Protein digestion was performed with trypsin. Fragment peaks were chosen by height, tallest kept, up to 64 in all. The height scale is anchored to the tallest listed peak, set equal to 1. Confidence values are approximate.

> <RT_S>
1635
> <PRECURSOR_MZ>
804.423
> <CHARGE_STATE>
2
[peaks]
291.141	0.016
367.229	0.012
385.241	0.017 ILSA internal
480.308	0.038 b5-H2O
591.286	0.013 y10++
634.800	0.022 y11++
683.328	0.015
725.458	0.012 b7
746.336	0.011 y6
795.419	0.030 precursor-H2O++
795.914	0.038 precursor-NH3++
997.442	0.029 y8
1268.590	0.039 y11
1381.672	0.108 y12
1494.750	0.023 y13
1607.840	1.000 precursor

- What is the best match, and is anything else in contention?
  - IILSAINHNVNEDR - firm, 99%

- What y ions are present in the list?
  y6, y8, y10, y11, y12 and y13.

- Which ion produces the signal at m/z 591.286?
  The ion y10++ accounts for m/z 591.286: the last 10 residues (AINHNVNEDR), charge 2+.

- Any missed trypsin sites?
  Missed cleavages: none.

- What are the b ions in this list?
  b7.